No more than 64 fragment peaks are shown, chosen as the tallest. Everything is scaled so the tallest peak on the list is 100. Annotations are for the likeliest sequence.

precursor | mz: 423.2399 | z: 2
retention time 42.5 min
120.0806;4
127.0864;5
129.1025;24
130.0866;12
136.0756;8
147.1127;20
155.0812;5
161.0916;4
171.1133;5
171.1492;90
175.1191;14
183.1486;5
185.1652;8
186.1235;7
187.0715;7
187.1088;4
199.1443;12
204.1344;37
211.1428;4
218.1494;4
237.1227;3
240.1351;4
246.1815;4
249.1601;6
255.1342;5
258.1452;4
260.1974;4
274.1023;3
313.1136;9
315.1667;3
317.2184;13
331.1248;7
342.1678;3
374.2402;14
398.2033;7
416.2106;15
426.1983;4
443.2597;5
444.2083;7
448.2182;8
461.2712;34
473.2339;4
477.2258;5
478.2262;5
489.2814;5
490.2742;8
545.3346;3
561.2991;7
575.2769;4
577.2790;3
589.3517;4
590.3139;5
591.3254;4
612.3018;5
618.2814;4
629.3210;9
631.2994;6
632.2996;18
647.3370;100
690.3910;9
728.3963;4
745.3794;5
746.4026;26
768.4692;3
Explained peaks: 129.1025 [y1-H2O], 130.0866 [y1-NH3], 147.1127 [y1], 171.1133 [int(GL)], 171.1492 [a2], 187.0715 [int(EG)], 199.1443 [b2], 240.1351 [int(SGL-H2O)], 258.1452 [int(SGL)], 260.1974 [y2], 315.1667 [y7-H2O^2], 317.2184 [y3], 331.1248 [int(EGGS)], 443.2597 [y5-H2O], 461.2712 [y5], 629.3210 [y7-H2O], 647.3370 [y7], 728.3963 [y8-H2O], 746.4026 [y8]
ID: VVEGGSGLK
Certainty: fairly high, 95%
Mods: none
Formula: C36H64N10O13
Precursor error: -0.2 ppm
Share of listed intensity explained: 56%
Bond coverage: 6 of 8
Protein match: Transmembrane protein 64 (TMEM64, Q6YI46)
Residues whose order the peaks leave open: E3-G4, G5-S6

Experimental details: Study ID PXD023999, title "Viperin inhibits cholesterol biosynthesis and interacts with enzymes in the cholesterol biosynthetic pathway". The material is from Homo sapiens. Experimental condition: strain: HEK293T; material: cells; genotype: 3x-FLAG empty vector; treatment: anti-FLAG pull-down; extract: anti-FLAG immunoprecipitation. The peptides come from proteins digested with trypsin. The instrument in this experiment was Orbitrap Fusion; ions were fragmented by HCD.